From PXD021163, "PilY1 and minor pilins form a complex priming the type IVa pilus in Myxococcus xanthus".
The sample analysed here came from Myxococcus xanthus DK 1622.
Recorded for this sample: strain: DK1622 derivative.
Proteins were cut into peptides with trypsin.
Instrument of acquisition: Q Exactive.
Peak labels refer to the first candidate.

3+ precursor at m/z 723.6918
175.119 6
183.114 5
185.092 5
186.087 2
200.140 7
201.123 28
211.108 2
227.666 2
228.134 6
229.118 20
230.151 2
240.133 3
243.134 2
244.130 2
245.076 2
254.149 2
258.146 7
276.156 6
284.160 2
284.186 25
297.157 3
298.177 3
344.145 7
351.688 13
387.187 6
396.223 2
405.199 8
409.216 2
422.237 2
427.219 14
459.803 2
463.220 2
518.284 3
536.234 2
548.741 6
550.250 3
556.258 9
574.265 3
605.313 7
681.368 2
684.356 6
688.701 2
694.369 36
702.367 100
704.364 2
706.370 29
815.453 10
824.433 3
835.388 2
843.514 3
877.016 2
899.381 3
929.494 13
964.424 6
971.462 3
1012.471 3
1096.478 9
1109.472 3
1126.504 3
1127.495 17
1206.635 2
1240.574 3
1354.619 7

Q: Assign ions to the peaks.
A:
276.156 y2
405.199 y3
518.284 y4
605.313 y5
702.367 y6
351.688 y6++
815.453 y7
929.494 y8
229.118 b2
344.145 b3
835.388 b7
964.424 b8
1127.495 b9
1240.574 b10
1354.619 b11
258.146 y2-H2O
387.187 y3-H2O
684.356 y6-H2O
211.108 b2-H2O
1109.472 b9-H2O
201.123 a2
185.092 int(PS)
200.140 int(LN-CO)
228.134 int(LN)
230.151 int(TK)
243.134 int(LE)
244.130 int(KD)
245.076 int(ED)
298.177 int(IPS)
427.219 int(PSLE)
536.234 int(KDEY)

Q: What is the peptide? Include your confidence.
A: VEDFTKDEYLNIPSLEEK
Reliability: 0.99
Close rivals: none found

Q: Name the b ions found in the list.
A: b2, b3, b7, b8, b9, b10 and b11.

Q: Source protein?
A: Adventurous gliding motility protein AglS (aglS, Q1CX96), residues 101 to 118.

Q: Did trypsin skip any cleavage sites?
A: The missed-cleavage count is 1, with no cut after K6.

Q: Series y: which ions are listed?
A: y2, y3, y4, y5, y6, y7 and y8.